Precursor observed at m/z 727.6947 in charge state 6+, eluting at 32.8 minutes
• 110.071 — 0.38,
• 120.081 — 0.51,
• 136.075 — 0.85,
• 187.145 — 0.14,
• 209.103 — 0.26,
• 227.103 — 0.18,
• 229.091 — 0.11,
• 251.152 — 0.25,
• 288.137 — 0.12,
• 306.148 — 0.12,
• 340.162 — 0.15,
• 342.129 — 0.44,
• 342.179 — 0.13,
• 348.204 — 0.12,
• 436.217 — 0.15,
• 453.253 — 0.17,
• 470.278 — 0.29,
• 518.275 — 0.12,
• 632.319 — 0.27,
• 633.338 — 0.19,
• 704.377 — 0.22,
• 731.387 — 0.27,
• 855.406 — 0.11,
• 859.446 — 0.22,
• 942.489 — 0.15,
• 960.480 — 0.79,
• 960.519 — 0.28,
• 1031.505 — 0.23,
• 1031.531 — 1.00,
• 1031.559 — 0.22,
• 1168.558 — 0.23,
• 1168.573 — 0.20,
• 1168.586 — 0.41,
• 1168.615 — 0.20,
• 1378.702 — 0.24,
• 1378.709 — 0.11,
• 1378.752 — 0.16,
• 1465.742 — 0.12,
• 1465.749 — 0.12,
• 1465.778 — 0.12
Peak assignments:
518.28	y4
632.32	y5
731.39	y6
859.45	y7
960.48	y8
1031.53	y9
1168.59	y10
1378.71	y12
1465.75	y13
942.49	y17 2+
470.28	b4
633.34	b5
704.38	b6
340.16	b3-NH3
453.25	b4-NH3
436.22	b8-H2O 2+
209.10	int(HA)
227.10	int(PE)
251.15	int(IH)
306.15	int(YAA)
342.13	int(PED)
342.18	int(NNI)
348.20	int(PIH)
110.07	immonium H
120.08	immonium F
136.08	immonium Y
Top hit: KNNIYAANENGTM[+15.9949]IHLAPEDYTGFTISPIHATQVNNQTR via the M+1 peak (strong, 90%)
Modifications: oxidation on M13; Matched intensity: 76%; Measured neutral mass: 4360.125 Da (M+1 peak); Stretches of unproven order: K1-I4, A7-T22, G23-I26, P28-I29, N36-R39

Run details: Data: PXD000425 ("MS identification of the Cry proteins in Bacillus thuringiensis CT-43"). The analysed material came from Bacillus thuringiensis. Sample details: strain: CT-43. Digestion enzyme: trypsin.